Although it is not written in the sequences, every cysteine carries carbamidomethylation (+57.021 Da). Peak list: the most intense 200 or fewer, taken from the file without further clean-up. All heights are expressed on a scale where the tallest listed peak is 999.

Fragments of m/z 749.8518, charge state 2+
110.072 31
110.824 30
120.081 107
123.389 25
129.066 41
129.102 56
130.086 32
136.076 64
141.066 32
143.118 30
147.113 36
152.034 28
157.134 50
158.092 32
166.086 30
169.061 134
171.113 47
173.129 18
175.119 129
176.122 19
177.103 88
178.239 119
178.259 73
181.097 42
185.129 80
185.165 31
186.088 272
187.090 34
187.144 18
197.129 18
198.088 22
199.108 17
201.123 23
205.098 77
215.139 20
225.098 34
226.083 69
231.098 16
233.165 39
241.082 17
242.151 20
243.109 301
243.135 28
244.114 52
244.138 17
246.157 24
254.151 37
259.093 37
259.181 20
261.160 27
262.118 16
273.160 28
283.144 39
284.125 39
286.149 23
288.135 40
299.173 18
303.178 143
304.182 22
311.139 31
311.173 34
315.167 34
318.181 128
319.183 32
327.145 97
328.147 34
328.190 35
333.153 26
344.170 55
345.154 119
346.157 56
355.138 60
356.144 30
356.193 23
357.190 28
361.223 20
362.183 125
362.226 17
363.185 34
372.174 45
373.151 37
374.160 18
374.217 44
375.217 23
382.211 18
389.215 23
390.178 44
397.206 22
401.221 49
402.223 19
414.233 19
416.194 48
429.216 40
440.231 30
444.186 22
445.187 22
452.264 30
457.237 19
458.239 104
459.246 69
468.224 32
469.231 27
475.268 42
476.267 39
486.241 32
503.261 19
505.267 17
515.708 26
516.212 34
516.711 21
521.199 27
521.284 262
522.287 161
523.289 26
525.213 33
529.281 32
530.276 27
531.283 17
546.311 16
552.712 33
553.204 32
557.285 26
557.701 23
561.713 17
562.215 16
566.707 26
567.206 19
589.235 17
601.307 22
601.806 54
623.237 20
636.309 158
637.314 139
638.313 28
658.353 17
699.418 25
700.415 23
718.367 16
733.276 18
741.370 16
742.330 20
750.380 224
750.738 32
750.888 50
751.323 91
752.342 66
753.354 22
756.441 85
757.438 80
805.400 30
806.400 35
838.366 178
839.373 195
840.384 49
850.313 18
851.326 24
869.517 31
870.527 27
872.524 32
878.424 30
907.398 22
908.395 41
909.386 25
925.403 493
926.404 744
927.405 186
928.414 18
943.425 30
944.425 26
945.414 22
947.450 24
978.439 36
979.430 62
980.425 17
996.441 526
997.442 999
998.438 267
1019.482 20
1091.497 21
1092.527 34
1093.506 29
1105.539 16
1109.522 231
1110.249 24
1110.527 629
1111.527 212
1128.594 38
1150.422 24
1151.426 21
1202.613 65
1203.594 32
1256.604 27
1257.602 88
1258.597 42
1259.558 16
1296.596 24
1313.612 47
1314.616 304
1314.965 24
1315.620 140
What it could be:
  GQGFLASSDDFAGAR, probability 99%
PTMs: none
Elemental formula: C64H95N19O23
Calculated monoisotopic mass: 1497.6848 Da
Bond coverage: 12 of 14
Peak annotations:
ion	m/z
y10+	996.441
y9+	925.403
b3+	243.109
b2+	186.088
y5+	521.284
y11+	1109.522
y8+	838.366
y5+ 13C	522.287
y6+	636.309
y3+	303.178
b2-NH3+	169.061
y1+	175.119
int(GFL)	318.181
a4+	362.183
immonium F	120.081
b3-NH3+	226.083
b3+ 13C	244.114
y13+	1313.612
y4+	374.217
b4+	390.178
a5+	475.268
b4-NH3+	373.151
b3-H2O+	225.098
b2+ 13C	187.090
a4+ 13C	363.185
a2+	158.092
int(GFL) 13C	319.183
y4-NH3+	357.190
y5+ 13C2	523.289
int(QGF)	333.153
y2+	246.157
y13-NH3+	1296.596
y4+ 13C	375.217
y3-NH3+	286.149
y9-H2O+	907.398
y3+ 13C	304.182
b5+	503.261
y1+ 13C	176.122

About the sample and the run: Derived from Moorella thermoacetica ATCC 39073. Sample details: strain: ATCC 39073. The digest was prepared with trypsin. Tandem mass spectra were obtained on Orbitrap Fusion Lumos by means of HCD fragmentation.